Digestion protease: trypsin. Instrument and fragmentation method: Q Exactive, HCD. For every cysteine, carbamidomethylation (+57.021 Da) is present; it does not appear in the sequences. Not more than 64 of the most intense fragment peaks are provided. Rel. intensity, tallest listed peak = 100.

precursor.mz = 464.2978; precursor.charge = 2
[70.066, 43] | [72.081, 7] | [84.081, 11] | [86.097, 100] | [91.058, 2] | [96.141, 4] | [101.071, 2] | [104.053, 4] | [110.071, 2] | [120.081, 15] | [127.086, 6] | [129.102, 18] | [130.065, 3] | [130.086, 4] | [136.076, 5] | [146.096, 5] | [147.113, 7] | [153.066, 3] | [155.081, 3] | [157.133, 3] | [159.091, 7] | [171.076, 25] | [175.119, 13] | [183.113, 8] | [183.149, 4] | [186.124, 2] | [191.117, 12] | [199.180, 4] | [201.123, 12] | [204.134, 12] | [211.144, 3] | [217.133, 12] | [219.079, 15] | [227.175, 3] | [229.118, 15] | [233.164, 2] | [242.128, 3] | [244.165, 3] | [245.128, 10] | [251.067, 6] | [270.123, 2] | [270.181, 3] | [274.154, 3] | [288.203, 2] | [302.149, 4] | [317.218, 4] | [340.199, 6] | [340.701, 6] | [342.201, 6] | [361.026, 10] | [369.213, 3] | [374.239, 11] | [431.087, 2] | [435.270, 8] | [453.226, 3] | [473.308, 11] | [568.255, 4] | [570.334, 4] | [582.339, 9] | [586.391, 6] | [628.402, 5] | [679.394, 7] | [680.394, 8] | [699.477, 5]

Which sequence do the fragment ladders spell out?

Precursor (2+) at m/z 464.2978: neutral mass 926.581 Da.

Starting from water plus a proton (19.018), the y series reads from the C-terminus:
y1 147.113: +128.095 = K
y2 204.134: +57.021 = G
y3 317.218: +113.084 = L/I
y4 374.239: +57.021 = G
y5 473.308: +99.069 = V
y6 586.391: +113.083 = L/I
y7 699.477: +113.086 = L/I
From: last y ion; to: whole peptide (MH+); difference: 228.11 = a gap that fits D + L/I, or E + V, or M + P (order open)

With a proton (1.007) as the starting point, the b ladder from the N-terminus reads:
b2 229.118: +228.111 = a gap that fits D + L/I, or E + V, or M + P (order open)
b3 342.201: +113.083 = L/I

From these steps alone: [gap 228.111]LLVGLGK. Any L could be I.

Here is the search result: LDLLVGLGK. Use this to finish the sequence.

228.111 = LD (calculated 228.111)
Peptide mass: 926.580 Da (calculated).

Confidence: 0.99
Fragment matches: 72.08 immonium V, 84.08 immonium K-NH3, 86.10 immonium L/I, 129.10 y1-H2O, 130.09 y1-NH3, 147.11 y1, 186.12 y2-H2O, 201.12 a2, 204.13 y2, 229.12 b2, 270.18 int. LVG, 317.22 y3, 342.20 b3, 374.24 y4, 473.31 y5, 586.39 y6, 699.48 y7